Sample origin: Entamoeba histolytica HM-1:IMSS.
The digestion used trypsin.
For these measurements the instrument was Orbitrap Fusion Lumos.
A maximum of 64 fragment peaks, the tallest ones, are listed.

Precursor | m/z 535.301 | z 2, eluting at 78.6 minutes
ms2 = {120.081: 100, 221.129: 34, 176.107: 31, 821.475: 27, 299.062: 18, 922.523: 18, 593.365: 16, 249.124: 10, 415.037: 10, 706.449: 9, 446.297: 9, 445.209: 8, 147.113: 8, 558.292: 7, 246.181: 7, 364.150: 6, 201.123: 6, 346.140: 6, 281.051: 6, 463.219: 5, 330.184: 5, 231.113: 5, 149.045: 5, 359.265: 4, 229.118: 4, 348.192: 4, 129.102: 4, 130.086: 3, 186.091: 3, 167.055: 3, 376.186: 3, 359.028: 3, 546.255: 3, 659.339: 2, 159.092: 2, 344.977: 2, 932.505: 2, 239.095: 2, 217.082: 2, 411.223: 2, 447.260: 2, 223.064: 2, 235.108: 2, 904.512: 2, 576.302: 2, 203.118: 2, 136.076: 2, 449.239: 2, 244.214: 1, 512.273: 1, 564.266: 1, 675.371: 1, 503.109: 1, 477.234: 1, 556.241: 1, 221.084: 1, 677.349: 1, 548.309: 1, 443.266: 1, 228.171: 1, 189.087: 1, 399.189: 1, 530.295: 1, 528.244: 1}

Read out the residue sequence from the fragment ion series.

The neutral mass calculated from the precursor m/z 535.301 and charge 2+ is 1068.587 Da.

y ladder, starting at 19.018 for water plus a proton, read from the C-terminus:
y1 147.113: +128.095 = K
y2 246.181: +99.068 = V
y3 359.265: +113.084 = L/I
y4 446.297: +87.032 = S
y5 593.365: +147.068 = F
y6 706.449: +113.084 = L/I
y7 821.475: +115.026 = D
y8 922.523: +101.048 = T
MH+ - last y ion: 147.07 = F

b fragments, read from the N-terminus, starting with one proton (1.007):
b2 249.124: +248.117 = a gap, perhaps F + T
b3 364.150: +115.026 = D
b4 477.234: +113.084 = L/I

It matches FTDIFSLVK, which is 1068.586 Da by calculation. The ladders do not distinguish L from I.

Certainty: almost certain
Peak identities: imm(F) (120.081); y1-H2O (129.102); y1-NH3 (130.086); y1 (147.113); int(TD-CO) (189.087); int(SL) (201.123); int(TD) (217.082); a2 (221.129); y2-H2O (228.171); int(DI) (229.118); b2-H2O (231.113); int(FS) (235.108); y2 (246.181); b2 (249.124); int(IFS-H2O) (330.184); b3-H2O (346.140); int(IFS) (348.192); y3 (359.265); b3 (364.150); int(DIF) (376.186); y4 (446.297); int(FSLV) (447.260); a4 (449.239); int(DIFS) (463.219); b4 (477.234); y5 (593.365); y6 (706.449); y7 (821.475); y8-H2O (904.512); y8 (922.523)